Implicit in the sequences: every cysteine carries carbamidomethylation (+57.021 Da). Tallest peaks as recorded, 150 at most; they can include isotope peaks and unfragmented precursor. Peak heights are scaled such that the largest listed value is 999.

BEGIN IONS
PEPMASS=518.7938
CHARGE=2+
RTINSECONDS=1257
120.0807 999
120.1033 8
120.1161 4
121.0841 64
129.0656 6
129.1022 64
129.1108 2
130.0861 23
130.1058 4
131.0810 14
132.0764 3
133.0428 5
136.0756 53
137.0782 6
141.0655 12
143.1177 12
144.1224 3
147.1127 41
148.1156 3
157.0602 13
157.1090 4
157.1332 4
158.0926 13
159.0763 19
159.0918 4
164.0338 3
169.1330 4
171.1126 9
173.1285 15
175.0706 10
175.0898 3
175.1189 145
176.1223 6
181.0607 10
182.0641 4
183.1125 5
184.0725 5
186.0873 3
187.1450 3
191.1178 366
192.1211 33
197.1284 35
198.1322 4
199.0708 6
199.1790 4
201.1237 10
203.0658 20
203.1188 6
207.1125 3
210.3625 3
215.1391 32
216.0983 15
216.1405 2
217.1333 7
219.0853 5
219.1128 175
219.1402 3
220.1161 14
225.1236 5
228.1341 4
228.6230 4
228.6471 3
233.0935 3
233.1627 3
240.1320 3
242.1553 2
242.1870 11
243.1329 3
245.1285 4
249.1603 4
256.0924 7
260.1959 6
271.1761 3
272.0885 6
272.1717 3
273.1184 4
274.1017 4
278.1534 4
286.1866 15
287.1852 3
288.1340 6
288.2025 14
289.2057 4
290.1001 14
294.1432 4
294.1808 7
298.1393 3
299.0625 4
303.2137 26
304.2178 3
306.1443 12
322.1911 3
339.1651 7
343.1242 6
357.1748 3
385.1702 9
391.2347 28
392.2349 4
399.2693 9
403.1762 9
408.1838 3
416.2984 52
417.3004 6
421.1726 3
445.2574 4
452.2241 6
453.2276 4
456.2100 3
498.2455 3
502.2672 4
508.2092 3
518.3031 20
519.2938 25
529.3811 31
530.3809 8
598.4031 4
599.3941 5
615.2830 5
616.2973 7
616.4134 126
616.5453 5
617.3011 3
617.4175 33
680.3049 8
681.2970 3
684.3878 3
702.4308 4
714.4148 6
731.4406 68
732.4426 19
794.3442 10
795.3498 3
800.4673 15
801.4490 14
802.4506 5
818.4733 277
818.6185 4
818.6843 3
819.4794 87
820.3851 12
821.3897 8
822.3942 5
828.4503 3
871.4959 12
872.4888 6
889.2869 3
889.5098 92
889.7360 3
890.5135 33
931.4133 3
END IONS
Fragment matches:
175.1189,y1 +R
303.2137,y2 +K
416.2984,y3 +I
529.3811,y4 +I
616.4134,y5 +S
731.4406,y6 +D
818.4733,y7 +S
889.5098,y8 +A
445.2574,y8^2+
219.1128,b2 +FA
306.1443,b3 +S
421.1726,b4 +D
157.1090,y1-H2O
158.0926,y1-NH3
286.1866,y2-NH3
399.2693,y3-NH3
598.4031,y5-H2O
714.4148,y6-NH3
800.4673,y7-H2O
801.4490,y7-NH3
871.4959,y8-H2O
288.1340,b3-H2O
191.1178,a2
278.1534,a3
131.0810,internal AS-CO
141.0655,internal AS-H2O
159.0763,internal AS
173.1285,internal SI-CO
175.0706,internal SD-CO
183.1125,internal SI-H2O
201.1237,internal SI
203.0658,internal SD
242.1870,internal IK
256.0924,internal ASD-H2O
272.0885,internal SDS-H2O
274.1017,internal ASD
290.1001,internal SDS
120.0807,immonium F
121.0841,immonium F M+1
176.1223,y1 M+1
192.1211,a2 M+1
220.1161,b2 M+1
304.2178,y2 M+1
417.3004,y3 M+1
530.3809,y4 M+1
617.4175,y5 M+1
732.4426,y6 M+1
802.4506,y7-NH3 M+1
819.4794,y7 M+1
890.5135,y8 M+1
Candidate sequences:
  FASDSIIKR (almost certain)
Elemental formula: C46H77N13O14; Mass error: +1.7 ppm; Share of listed intensity explained: 79%; Bonds covered: 8 of 8; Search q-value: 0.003; Precursor neutral mass: 1035.573 Da; Termini: one end was not made by the enzyme

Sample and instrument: Enzyme: trypsin. Acquired on Q Exactive HF with HCD.